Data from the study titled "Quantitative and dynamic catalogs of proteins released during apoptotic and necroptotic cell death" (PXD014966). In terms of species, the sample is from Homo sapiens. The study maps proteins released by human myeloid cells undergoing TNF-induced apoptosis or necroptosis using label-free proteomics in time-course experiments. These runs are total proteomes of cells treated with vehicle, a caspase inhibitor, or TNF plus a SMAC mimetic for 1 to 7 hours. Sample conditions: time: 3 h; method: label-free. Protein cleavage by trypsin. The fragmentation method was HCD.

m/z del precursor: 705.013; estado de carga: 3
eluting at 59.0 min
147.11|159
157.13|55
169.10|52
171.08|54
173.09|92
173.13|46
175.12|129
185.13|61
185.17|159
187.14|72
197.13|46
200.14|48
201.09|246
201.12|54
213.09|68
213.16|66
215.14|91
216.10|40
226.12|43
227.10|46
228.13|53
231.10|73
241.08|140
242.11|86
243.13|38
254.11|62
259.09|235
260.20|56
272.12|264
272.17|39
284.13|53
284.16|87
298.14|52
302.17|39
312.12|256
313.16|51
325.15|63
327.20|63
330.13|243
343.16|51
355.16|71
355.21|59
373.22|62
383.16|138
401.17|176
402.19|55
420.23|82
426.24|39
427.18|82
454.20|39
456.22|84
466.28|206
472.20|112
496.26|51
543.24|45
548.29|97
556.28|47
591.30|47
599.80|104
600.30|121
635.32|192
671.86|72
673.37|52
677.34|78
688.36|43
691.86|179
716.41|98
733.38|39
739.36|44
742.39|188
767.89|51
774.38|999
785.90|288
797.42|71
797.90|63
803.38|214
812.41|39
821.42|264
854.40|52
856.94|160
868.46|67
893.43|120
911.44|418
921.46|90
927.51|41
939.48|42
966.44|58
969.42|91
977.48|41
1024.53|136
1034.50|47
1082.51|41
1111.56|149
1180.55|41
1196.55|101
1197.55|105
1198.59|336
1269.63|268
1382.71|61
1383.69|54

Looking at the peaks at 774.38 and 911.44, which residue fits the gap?
The difference is 137.06, which corresponds to histidine (H), residue mass 137.06.

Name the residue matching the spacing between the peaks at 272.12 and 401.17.
A difference of 129.05 is observed; it matches glutamate (E), residue mass 129.04.

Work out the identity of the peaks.
147.11 y1 +K; 260.20 y2 +I; 420.23 y3 +C[+57.0215]; 548.29 y4 +Q; 677.34 y5 +E; 774.38 y6 +P; 911.44 y7 +H; 456.22 y7++; 1024.53 y8 +I; 1111.56 y9 +S; 556.28 y9++; 1198.59 y10 +S; 599.80 y10++; 1269.63 y11 +A; 635.32 y11++; 1382.71 y12 +L; 691.86 y12++; 742.39 y13++ +T; 785.90 y14++ +S; 821.42 y15++ +A; 856.94 y16++ +A; 921.46 y17++ +E; 272.12 b3 +AAE; 401.17 b4 +E; 472.20 b5 +A; 543.24 b6 +A; 893.43 y7-H2O; 733.38 y13-H2O++; 812.41 y15-H2O++; 254.11 b3-H2O; 383.16 b4-H2O; 454.20 b5-H2O; 157.13 internal LA-CO; 173.09 internal AE-CO; 185.13 internal LA; 187.14 internal TL-CO; 197.13 internal TL-H2O; 201.09 internal AE; 215.14 internal TL; 227.10 internal PE; 231.10 internal EE-CO; 241.08 internal EE-H2O; 259.09 internal EE; 284.16 internal STL-H2O; 302.17 internal STL; 312.12 internal AEE-H2O; 330.13 internal AEE; 600.30 y10++ 13C

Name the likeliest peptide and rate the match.
AAEEAASTLASSIHPEQC[+57.0215]IK (confident, 99%)